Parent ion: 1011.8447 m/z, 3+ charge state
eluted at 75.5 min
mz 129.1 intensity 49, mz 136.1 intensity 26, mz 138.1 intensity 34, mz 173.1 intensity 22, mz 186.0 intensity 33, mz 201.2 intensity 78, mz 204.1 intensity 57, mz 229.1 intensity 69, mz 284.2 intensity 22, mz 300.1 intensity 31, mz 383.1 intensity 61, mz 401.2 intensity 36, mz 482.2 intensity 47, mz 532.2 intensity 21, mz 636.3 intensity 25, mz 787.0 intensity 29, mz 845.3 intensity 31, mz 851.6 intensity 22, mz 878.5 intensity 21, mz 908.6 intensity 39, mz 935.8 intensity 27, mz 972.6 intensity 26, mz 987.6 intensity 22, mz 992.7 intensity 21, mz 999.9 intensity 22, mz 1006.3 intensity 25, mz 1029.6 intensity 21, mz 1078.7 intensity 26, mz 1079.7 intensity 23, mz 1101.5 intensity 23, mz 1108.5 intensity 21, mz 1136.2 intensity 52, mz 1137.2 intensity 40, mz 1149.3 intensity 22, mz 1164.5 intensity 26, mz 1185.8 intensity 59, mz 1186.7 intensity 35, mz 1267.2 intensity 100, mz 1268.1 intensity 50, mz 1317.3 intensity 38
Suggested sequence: DLATVYVDVLKDSGRDYVSQFEGSALGK via the M+1 peak (0.75) / DLATVYVDVLKDSGRDYVSQ(deam)FEGSALGK (0.10)
Source protein: Apolipoprotein A-I (APOA1, P02647)
Protein positions: 37-64
Taxon: Homo sapiens
Measured neutral mass: 3032.512 Da (M+1 peak)
Peaks accounted for, assuming the first: y2 204.1; y6 532.2; y17²⁺ 908.6; y18²⁺ 972.6; y20²⁺ 1078.7; y21²⁺ 1136.2; y22²⁺ 1185.8; y23²⁺ 1267.2; y23³⁺ 845.3; y24³⁺ 878.5; y26³⁺ 935.8; b2 229.1; b3 300.1; b4 401.2; y1-H2O 129.1; y2-H2O 186.0; b4-H2O 383.1; b5-H2O 482.2; a2 201.2; immonium Y 136.1

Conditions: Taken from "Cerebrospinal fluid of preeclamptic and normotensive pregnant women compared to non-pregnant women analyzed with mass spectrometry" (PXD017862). organism=Homo sapiens. Experimental condition: material: cerebrospinal fluid. Proteolytic enzyme: trypsin. How were the spectra acquired? On Orbitrap Fusion Lumos, using HCD. Fragment masses are of low resolution, good to about 0.5 m/z.